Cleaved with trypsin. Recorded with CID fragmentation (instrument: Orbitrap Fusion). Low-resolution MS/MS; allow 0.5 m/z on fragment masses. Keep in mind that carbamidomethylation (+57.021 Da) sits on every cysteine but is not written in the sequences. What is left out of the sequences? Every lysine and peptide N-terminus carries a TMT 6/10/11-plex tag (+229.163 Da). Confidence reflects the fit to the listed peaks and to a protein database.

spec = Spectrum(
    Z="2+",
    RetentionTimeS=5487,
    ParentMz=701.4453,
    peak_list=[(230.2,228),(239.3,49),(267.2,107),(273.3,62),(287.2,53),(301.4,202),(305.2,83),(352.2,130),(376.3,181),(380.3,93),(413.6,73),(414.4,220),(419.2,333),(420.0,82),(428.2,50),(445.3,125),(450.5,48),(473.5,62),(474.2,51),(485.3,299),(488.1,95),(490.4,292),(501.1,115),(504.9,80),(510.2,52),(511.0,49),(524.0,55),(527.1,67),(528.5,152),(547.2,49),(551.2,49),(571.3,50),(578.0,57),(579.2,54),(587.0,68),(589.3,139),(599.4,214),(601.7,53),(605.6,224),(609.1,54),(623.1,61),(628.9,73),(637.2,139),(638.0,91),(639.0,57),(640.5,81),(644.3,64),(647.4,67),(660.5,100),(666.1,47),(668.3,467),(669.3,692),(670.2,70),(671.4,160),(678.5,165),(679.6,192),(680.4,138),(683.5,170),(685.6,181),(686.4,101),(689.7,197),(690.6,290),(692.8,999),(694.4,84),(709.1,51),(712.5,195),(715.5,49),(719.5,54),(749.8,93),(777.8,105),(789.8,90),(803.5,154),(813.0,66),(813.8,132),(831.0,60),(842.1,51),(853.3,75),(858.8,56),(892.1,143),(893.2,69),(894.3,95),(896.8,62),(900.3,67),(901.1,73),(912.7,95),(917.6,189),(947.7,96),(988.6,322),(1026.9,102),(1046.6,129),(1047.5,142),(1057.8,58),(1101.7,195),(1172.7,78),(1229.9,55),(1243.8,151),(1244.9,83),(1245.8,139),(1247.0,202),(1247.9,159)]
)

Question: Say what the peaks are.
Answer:
a1: 273.3
y1: 376.3
b2: 414.4
b3: 485.3
y2: 490.4
y3: 589.3
b4: 599.4
y4: 690.6
parent-H2O 2+: 692.8
b5-H2O: 694.4
b5: 712.5
y5: 803.5
b7: 912.7
y6: 917.6
y7: 988.6
y8: 1101.7

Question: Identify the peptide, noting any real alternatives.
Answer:
  ALANLTVNK, 99%

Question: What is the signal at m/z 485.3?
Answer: m/z 485.3 corresponds to b3, i.e. the first 3 residues (ALA), charge 1+.

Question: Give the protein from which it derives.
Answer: Protein kinase domain-containing protein (PAPYR_10027, A0ABQ8U6Y4), residues 942 to 950.

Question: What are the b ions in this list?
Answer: b2, b3, b4, b5 and b7.